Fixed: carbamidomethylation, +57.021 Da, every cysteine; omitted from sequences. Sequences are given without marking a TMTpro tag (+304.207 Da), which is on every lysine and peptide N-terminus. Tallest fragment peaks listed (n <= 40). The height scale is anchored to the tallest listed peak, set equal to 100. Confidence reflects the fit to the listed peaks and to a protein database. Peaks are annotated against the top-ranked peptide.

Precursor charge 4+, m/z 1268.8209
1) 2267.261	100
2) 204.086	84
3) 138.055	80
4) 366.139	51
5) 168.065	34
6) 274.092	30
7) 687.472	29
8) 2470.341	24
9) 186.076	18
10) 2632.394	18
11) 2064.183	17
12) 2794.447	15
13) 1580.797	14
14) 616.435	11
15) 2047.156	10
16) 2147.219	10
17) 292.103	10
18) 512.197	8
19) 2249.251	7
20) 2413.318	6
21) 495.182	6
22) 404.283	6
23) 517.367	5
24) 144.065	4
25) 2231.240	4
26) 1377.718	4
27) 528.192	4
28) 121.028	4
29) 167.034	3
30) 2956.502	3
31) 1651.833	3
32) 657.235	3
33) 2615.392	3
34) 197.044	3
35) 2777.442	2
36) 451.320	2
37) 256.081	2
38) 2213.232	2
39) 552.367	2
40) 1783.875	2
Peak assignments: 451.320 -> y1, 552.367 -> y2, 1377.718 -> y10, 404.283 -> b1, 517.367 -> b2, 616.435 -> b3, 687.472 -> b4, 138.055 -> HexNAc fragment oxonium, 144.065 -> HexNAc fragment oxonium, 168.065 -> HexNAc-2H2O oxonium, 186.076 -> HexNAc-H2O oxonium, 204.086 -> HexNAc oxonium, 274.092 -> NeuAc-H2O oxonium, 292.103 -> NeuAc oxonium, 366.139 -> HexHexNAc oxonium, 512.197 -> HexHexNAcFuc oxonium, 528.192 -> Hex2HexNAc oxonium, 657.235 -> HexHexNAcNeuAc oxonium, 2064.183 -> Y0, 2267.261 -> Y1, 2413.318 -> Y1+Fuc, 2470.341 -> Y2, 2632.394 -> Y3, 2794.447 -> Y4, 2956.502 -> Y5
Possible peptides:
1. VLVAPPSEEAN[Glycan:HexNAc5Hex6Fuc1NeuAc3]TTK via the M+1 peak	very likely, 90%
Mods: an N-glycan of composition HexNAc5Hex6Fuc1NeuAc3 on N11
Formula: C194[13C]14H342N26[15N]4O112
Monoisotopic mass: 5070.2339 Da
Matched intensity: 88%
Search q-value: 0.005
Measured neutral mass: 5071.254 Da (M+1 peak)
Order not shown by the fragments: P5-T12

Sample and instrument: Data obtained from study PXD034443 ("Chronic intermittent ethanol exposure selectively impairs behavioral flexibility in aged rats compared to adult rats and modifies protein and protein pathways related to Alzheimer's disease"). Origin (species): Rattus norvegicus. Recorded for this sample: material: hippocampus; time: young adult (8 weeks old at start); tmt mix: ethanol gavage and water gavage rats; fraction: 22. Cleaved with trypsin. Spectrometer: Q Exactive HF.